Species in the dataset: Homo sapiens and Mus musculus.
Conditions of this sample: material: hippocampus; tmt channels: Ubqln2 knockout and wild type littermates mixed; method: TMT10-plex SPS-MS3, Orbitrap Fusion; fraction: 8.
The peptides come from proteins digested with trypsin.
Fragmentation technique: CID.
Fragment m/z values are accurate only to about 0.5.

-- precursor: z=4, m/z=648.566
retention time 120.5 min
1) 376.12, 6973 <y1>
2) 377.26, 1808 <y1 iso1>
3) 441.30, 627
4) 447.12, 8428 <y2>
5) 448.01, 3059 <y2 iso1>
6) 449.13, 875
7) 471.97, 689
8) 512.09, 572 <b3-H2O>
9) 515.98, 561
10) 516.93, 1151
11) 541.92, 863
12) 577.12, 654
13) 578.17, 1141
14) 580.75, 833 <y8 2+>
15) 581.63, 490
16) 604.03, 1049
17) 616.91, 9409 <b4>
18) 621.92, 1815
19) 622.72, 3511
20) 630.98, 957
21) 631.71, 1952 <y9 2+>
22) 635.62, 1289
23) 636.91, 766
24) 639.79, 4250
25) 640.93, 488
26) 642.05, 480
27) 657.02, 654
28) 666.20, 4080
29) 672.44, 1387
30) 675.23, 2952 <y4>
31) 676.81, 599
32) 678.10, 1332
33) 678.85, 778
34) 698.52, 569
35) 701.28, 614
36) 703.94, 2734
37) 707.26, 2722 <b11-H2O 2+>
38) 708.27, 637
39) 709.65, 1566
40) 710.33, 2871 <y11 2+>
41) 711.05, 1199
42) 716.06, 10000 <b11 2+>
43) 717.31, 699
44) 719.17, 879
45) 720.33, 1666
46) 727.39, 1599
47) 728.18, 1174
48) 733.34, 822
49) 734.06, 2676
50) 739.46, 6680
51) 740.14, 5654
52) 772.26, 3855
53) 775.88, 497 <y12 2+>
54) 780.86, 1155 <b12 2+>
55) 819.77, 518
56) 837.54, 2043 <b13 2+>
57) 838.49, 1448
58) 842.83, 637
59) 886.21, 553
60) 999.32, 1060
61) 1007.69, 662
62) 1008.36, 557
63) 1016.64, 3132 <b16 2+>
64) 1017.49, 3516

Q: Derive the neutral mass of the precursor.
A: 2590.235 Da, where the mass equals 4 times (m/z − 1.00728).

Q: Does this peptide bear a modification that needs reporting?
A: Yes, list a TMT 6/10/11-plex tag on the N-terminus, carbamidomethylation on C7 and a TMT 6/10/11-plex tag on K19.

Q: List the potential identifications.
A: (+229.16)-DQGSYTC(+57.02)MASTELDQDLAK(+229.16) [almost certain]

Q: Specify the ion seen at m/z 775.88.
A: It is y12 2+ at m/z 775.88: the last 12 residues (MASTELDQDLAK), charge 2+.

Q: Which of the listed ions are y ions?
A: y1, y2, y4, y8, y9, y11 and y12.

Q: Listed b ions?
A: b4, b11, b12, b13 and b16.

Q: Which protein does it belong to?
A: Neurofascin (Nfasc, Q810U3, Mus musculus), residues 586 to 604.